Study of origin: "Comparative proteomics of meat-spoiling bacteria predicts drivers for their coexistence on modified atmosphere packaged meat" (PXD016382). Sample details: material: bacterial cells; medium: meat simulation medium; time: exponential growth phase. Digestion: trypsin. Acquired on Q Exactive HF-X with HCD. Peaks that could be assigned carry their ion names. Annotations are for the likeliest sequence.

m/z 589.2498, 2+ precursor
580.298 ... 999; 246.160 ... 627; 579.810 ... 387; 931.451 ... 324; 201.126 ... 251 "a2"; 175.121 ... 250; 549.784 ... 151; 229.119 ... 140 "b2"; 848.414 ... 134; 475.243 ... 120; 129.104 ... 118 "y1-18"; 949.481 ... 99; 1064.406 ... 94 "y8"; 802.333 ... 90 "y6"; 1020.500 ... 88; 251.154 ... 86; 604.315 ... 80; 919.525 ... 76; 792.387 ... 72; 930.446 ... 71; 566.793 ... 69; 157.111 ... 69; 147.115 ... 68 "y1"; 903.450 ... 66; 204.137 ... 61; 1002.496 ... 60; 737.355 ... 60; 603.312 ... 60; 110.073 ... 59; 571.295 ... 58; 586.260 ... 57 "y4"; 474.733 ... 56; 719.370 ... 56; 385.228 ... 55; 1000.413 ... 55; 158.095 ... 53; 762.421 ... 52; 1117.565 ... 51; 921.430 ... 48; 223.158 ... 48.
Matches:
  IDM[Oxidation]SEYM[Oxidation]EK	90%
Modifications: oxidation on M3 and oxidation on M7
Elemental formula: C48H76N10O20S2
Calculated mass: 1176.4679 Da
Precursor error: +14.6 ppm
Intensity explained: 15%
Bonds covered: 5 of 8
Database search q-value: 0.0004
Order not shown by the fragments: S4-E5, Y6-E8